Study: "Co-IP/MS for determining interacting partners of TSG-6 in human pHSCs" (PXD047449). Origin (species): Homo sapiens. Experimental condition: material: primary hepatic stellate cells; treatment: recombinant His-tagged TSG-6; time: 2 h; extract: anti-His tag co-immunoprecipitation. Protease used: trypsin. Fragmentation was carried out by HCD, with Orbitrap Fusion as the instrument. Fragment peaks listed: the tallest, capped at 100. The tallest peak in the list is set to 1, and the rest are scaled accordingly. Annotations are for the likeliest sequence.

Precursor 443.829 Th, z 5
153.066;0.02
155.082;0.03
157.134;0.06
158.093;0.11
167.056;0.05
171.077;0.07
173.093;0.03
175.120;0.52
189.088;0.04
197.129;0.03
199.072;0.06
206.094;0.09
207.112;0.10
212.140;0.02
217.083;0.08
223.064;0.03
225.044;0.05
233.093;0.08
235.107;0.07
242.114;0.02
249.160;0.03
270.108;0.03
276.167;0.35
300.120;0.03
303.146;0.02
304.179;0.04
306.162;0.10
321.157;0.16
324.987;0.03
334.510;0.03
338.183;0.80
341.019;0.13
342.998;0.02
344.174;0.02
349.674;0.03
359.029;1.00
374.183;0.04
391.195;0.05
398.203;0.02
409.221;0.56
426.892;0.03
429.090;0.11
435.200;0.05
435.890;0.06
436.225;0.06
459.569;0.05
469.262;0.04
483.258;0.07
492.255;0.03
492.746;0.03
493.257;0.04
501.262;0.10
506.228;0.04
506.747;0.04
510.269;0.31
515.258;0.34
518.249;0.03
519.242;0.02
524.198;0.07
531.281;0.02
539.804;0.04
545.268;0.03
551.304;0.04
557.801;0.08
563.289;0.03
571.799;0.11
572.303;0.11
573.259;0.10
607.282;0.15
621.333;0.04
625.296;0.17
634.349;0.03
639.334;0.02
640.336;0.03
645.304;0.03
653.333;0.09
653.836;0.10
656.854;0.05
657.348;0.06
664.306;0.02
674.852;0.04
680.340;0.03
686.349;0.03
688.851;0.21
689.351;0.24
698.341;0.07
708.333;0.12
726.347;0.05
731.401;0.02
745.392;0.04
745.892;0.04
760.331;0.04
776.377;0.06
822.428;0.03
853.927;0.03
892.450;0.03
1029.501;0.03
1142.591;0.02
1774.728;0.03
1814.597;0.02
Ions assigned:
* 175.120 = y1 +R
* 338.183 = y2 +Y
* 409.221 = y3 +A
* 510.269 = y4 +T
* 625.296 = y5 +D
* 726.347 = y6 +T
* 551.304 = b4
* 698.341 = b5 +M[Oxidation]
* 349.674 = b5 2+
* 398.203 = b6 2+ +P
* 892.450 = b7 +P
* 1029.501 = b8 +H
* 515.258 = b8 2+
* 1142.591 = b9 +I
* 571.799 = b9 2+
* 653.333 = b10 2+ +Y
* 435.890 = b10 3+
* 688.851 = b11 2+ +A
* 459.569 = b11 3+
* 745.392 = b12 2+ +I
* 158.093 = y1-NH3
* 321.157 = y2-NH3
* 492.255 = y4-H2O
* 607.282 = y5-H2O
* 708.333 = y6-H2O
* 634.349 = b5-CH4SO
* 731.401 = b6-CH4SO
* 506.747 = b8-NH3 2+
* 563.289 = b9-NH3 2+
* 155.082 = int. TA-H2O
* 173.093 = int. TA
* 189.088 = int. TD-CO
* 199.072 = int. TD-H2O
* 207.112 = int. YA-CO
* 217.083 = int. TD
* 235.107 = int. YA
* 436.225 = b10 3+ isotope
* 572.303 = b9 2+ isotope
* 653.836 = b10 2+ isotope
* 689.351 = b11 2+ isotope
* 745.892 = b12 2+ isotope
Putative IDs:
1. KRHEM[Oxidation]PPHIYAITDTAYR 0.99
Monoisotopic mass: 2214.1004 Da
Backbone bonds with an ion: 14 of 17